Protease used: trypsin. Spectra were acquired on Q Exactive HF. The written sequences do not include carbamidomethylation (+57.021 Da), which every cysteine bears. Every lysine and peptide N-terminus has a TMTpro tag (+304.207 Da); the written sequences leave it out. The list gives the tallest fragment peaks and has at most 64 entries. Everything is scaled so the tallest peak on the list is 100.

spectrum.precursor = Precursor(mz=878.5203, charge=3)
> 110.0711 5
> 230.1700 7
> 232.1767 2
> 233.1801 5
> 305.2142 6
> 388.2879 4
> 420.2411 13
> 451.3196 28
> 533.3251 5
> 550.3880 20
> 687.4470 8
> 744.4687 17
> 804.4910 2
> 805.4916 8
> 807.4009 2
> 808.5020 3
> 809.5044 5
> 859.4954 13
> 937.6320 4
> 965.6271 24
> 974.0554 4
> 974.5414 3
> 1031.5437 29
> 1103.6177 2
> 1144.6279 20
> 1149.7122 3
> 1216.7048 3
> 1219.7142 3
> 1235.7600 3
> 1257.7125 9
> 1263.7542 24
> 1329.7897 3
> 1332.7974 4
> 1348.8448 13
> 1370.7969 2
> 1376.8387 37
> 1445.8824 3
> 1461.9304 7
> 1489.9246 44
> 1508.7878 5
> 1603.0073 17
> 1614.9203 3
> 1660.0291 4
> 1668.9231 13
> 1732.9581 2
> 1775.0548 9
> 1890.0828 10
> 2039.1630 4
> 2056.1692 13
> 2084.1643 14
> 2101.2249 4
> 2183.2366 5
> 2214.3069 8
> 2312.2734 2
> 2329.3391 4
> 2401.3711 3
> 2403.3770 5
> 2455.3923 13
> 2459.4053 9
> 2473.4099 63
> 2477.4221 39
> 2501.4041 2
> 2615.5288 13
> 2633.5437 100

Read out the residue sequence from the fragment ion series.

With m/z 878.5203 and charge 3+, the precursor has a neutral mass of 2632.539 Da.

y fragments, read from the C-terminus, starting with one water and one proton (19.018):
y1 451.3196: +432.3018 = K(+304.21)
y2 550.3880: +99.0684 = V
y3 687.4470: +137.0590 = H
y4 744.4687: +57.0217 = G
y5 859.4954: +115.0267 = D
y7 1031.5437: +172.0483 = possibly D + G
y8 1144.6279: +113.0842 = L/I
y9 1257.7125: +113.0846 = L/I
y10 1370.7969: +113.0844 = L/I
y? 1668.9231: +298.1262 = an unassigned stretch
y? 2101.2249: +432.3018 = K(+304.21)
y? 2214.3069: +113.0820 = L/I
The gap from the last y ion to the whole peptide (MH+) is 419.24, which corresponds to D with the terminal +304.21

b series, read from the N-terminus, starting from a proton (1.007):
b1 420.2411: +419.2338 = D with the terminal +304.21
b2 533.3251: +113.0840 = L/I
b3 965.6271: +432.3020 = K(+304.21)
b5 1149.7122: +184.0851 = possibly P + S
b6 1263.7542: +114.0420 = N
b7 1376.8387: +113.0845 = L/I
b8 1489.9246: +113.0859 = L/I
b9 1603.0073: +113.0827 = L/I
b10 1660.0291: +57.0218 = G
b11 1775.0548: +115.0257 = D
b12 1890.0828: +115.0280 = D
b14 2084.1643: +194.0815 = possibly G + H
b15 2183.2366: +99.0723 = V
The last b ion falls 432.30 short of MH+ minus water, which corresponds to K(+304.21)

These steps get as far as DLK[gap 184.0851]NLLLGDDGHVK, leaving the gaps open. Leu and Ile weigh the same, so both are written L.

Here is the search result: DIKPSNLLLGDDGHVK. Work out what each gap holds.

184.0851: PS, 184.085 by calculation
The peptide's calculated mass is 2632.537 Da.

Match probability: 99%
Ions assigned: {"y1": 451.32, "y2": 550.39, "y3": 687.45, "y4": 744.47, "y5": 859.50, "y7": 1031.54, "y8": 1144.63, "y9": 1257.71, "y10": 1370.80, "y13": 1668.92, "y14": 2101.22, "y15": 2214.31, "b1": 420.24, "b2": 533.33, "b3": 965.63, "b5": 1149.71, "b6": 1263.75, "b7": 1376.84, "b8": 1489.92, "b9": 1603.01, "b10": 1660.03, "b11": 1775.05, "b12": 1890.08, "b13 2+": 974.06, "b14": 2084.16, "b15": 2183.24, "a3": 937.63, "a6": 1235.76, "a7": 1348.84, "a8": 1461.93, "a14": 2056.17, "parent": 2633.54, "imm H": 110.07, "whole tag": 305.21}